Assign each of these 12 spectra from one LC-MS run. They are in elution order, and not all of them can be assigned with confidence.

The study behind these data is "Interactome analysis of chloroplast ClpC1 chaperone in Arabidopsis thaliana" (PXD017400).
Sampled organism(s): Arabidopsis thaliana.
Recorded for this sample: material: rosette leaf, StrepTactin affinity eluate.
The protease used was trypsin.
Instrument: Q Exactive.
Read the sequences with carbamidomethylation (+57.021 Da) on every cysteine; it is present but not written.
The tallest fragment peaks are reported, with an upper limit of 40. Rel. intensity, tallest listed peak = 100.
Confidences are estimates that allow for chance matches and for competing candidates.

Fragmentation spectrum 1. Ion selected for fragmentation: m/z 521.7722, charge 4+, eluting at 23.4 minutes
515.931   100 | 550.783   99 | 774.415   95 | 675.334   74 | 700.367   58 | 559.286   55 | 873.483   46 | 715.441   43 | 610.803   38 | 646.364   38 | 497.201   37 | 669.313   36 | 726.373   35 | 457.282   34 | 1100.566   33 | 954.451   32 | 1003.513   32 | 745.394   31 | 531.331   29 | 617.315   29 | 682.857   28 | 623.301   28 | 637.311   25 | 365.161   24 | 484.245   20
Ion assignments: no assignments
Leading candidate: not identified
Observed mass: 2083.060 Da

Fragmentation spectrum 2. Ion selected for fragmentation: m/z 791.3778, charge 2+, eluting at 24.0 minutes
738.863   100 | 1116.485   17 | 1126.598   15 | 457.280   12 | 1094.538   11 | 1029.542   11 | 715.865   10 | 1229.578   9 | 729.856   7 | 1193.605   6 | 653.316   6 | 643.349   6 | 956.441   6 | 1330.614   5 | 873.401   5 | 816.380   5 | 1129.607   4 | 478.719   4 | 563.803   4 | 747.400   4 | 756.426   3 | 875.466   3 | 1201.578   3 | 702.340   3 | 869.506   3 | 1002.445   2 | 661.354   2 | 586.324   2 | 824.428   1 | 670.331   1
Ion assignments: no assignments
Leading candidate: no peptide assigned
Observed mass: 1580.741 Da

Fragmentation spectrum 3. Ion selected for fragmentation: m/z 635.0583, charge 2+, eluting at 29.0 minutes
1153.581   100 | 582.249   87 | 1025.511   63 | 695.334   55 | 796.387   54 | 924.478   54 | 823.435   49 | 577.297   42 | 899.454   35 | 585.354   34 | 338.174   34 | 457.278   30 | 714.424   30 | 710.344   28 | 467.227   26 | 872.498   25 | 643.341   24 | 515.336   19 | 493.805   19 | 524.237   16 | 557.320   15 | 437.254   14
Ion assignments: no assignments
Leading candidate: not identified
Observed mass: 1268.102 Da

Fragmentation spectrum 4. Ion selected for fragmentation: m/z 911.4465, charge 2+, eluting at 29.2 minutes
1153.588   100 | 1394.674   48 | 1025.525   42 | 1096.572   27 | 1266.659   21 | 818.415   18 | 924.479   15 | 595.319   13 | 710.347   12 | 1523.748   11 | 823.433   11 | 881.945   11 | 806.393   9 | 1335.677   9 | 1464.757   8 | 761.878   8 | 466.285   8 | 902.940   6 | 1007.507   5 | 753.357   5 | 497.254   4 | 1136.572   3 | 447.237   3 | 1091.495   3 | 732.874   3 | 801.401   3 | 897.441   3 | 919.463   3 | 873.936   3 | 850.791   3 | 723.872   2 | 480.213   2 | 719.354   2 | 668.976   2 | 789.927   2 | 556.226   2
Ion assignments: no assignments
Leading candidate: unassigned
Observed mass: 1820.878 Da

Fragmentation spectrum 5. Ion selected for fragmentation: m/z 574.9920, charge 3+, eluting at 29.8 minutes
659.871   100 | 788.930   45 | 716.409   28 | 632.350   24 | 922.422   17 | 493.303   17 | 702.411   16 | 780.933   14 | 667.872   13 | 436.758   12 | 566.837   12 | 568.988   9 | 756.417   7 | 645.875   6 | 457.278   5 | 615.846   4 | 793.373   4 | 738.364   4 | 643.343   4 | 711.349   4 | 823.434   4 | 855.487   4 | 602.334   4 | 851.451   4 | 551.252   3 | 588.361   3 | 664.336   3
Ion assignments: no assignments
Leading candidate: unknown
Observed mass: 1721.954 Da

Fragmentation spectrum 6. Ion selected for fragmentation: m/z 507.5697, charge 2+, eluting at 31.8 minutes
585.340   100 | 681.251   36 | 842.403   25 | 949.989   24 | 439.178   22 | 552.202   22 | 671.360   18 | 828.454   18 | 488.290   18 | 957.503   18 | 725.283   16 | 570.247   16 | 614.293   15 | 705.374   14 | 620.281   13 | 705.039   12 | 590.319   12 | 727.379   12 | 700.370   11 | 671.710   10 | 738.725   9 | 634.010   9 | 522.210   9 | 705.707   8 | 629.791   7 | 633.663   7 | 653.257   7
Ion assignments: no assignments
Leading candidate: unidentified
Observed mass: 1013.125 Da

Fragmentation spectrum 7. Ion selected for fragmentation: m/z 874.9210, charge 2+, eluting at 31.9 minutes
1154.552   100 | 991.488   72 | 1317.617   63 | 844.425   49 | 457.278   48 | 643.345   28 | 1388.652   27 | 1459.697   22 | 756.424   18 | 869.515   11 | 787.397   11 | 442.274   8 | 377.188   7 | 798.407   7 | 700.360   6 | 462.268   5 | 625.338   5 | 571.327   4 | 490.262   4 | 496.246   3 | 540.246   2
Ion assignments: no assignments
Leading candidate: no confident match
Observed mass: 1747.827 Da

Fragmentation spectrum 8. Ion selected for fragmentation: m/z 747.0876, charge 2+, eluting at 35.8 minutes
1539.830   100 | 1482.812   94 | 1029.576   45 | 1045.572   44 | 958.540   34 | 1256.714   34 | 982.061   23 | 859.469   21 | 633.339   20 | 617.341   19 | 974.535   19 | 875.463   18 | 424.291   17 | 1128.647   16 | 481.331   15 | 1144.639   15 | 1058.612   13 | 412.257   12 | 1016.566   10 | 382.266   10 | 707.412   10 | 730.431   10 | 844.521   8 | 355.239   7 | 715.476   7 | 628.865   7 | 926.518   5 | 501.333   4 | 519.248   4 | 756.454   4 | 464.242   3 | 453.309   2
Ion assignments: no assignments
Leading candidate: no peptide assigned
Observed mass: 1492.161 Da

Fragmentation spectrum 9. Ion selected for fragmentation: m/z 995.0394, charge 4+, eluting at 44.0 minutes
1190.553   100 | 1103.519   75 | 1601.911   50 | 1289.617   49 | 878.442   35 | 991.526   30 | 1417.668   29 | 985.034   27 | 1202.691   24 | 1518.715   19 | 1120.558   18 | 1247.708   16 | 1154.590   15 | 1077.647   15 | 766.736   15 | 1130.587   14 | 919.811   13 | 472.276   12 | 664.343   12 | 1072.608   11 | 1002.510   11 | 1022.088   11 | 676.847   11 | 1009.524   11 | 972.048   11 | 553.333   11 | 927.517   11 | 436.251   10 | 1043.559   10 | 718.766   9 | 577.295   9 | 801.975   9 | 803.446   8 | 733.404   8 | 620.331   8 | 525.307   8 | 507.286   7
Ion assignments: 1103.519 -> y9 | 1190.553 -> y10 +S | 1289.617 -> y11 +V | 1417.668 -> y13 +GA | 1518.715 -> y14 +T | 525.307 -> b6 | 1601.911 -> b16 | 1077.647 -> b22²⁺ | 1009.524 -> y19-H2O²⁺ | 436.251 -> b5-H2O | 507.286 -> b6-H2O | 733.404 -> b8-NH3
Leading candidate: GPSIVAPQILKPDITAPGVSVIAAYTGAVSPTNEQFDPR 0.60
Observed mass: 3976.128 Da

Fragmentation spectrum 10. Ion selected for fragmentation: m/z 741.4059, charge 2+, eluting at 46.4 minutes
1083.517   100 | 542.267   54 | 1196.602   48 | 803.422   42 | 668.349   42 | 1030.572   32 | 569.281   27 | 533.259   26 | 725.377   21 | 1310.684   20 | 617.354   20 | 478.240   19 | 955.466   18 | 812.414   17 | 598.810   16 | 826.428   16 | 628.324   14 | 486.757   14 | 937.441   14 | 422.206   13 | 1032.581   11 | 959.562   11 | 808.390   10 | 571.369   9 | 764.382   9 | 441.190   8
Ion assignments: no assignments
Leading candidate: no confident match
Observed mass: 1480.797 Da

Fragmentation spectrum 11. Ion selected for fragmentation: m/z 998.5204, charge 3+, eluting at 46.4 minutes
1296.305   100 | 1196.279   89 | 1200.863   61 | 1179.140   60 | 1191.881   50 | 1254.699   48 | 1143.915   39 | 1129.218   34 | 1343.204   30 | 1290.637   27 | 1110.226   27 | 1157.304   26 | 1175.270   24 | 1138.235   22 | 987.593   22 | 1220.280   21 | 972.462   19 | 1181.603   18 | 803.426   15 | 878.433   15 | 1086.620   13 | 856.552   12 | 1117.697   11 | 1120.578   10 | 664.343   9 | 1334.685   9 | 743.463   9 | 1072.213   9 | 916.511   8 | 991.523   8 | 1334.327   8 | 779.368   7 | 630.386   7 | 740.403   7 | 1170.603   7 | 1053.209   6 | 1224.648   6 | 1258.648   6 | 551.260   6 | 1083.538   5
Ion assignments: no assignments
Leading candidate: no peptide assigned
Observed mass: 2992.539 Da

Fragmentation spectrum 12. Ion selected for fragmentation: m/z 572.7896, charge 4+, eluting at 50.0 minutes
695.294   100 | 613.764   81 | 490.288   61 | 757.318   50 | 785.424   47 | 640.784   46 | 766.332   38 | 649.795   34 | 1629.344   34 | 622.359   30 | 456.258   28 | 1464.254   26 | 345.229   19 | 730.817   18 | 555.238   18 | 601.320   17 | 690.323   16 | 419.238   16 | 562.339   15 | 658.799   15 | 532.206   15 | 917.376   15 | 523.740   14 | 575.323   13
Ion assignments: no assignments
Leading candidate: unidentified
Observed mass: 2287.129 Da